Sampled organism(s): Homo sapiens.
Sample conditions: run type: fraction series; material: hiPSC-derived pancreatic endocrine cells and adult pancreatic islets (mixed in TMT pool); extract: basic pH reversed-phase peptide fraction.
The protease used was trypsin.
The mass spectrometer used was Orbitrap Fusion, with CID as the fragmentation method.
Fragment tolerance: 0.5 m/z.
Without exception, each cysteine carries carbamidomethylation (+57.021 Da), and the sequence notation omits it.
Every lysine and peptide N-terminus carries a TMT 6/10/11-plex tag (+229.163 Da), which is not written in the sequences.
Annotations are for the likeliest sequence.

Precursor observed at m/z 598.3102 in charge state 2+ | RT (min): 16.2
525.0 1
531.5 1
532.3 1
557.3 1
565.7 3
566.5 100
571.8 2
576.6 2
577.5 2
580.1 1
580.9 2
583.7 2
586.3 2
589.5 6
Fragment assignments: parent-H2O(2+) at 589.5
Best candidate: CAAALM(+15.99)ASR
Confidence: tentative
Precursor neutral mass: 1194.606 Da